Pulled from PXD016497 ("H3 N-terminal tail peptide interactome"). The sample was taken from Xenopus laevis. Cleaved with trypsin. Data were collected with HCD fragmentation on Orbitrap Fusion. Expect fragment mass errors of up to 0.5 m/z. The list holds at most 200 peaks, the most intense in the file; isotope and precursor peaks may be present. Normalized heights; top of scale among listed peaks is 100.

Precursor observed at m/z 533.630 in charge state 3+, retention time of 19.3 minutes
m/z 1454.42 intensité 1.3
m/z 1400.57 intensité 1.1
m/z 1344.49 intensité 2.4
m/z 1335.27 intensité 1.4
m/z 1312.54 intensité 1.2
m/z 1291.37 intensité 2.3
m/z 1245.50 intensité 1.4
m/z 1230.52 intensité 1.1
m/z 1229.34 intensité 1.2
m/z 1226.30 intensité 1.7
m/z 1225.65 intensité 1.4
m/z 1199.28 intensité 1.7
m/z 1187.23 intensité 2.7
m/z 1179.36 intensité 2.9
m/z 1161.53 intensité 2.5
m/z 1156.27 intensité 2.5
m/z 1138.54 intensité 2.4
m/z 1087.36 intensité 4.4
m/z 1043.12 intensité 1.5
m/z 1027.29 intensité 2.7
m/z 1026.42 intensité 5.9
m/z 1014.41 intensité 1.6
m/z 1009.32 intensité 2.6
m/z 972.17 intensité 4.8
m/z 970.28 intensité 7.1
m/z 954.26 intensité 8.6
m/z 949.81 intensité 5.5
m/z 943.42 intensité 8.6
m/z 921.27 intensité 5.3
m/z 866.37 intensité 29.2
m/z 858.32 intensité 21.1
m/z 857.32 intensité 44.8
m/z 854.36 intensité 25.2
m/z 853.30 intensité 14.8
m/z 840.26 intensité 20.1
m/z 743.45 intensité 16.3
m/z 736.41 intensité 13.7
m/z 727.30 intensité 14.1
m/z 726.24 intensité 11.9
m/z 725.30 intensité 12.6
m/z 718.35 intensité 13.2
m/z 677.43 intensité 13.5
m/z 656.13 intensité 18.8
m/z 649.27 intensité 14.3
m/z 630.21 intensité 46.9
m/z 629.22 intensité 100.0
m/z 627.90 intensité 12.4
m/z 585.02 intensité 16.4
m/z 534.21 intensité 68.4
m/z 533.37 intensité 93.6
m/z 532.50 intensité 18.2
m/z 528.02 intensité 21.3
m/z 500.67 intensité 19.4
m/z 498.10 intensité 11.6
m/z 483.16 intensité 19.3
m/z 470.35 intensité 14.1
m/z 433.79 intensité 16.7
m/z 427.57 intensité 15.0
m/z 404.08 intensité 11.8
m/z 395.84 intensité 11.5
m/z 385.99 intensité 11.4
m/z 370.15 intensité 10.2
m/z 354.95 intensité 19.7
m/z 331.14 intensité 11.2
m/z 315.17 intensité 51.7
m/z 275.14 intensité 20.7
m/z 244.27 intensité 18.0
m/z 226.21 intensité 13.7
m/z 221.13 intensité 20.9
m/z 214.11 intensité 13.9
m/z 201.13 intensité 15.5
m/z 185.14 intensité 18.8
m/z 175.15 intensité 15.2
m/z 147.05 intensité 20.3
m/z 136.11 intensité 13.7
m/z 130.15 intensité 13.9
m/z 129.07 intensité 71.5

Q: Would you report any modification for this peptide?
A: No, none.

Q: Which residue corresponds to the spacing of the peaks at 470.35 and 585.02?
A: The spacing of 114.67 matches aspartate (D), whose residue mass is 115.03.

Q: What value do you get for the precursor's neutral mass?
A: Taking the proton mass 1.00728 off the m/z and then multiplying by 3 gives 1597.868 Da.

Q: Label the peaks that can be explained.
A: 147.05: y1 +K, 275.14: y2 +K, 404.08: y3 +E, 629.22: y5 +PQ, 943.42: y8 +SNI, 1014.41: y9 +A, 470.35: b4, 585.02: b5 +D, 656.13: b6 +A, 743.45: b7 +S, 857.32: b8 +N, 970.28: b9 +I, 129.07: y1-H2O, 214.11: a2, 315.17: y8+++ or y5++, 725.30: y6-NH3 or b7-H2O, 630.21: y5 13C, 858.32: b8 13C

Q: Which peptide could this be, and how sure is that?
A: KLLDDASNIPQEKK, high, 99%

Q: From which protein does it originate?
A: Sulfotransferase (sult6b1.5.L, A0A8J1KMX0), residues 13 to 26.

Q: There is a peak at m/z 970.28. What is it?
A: At m/z 970.28: b9, corresponding to the first 9 residues (KLLDDASNI), charge 1+.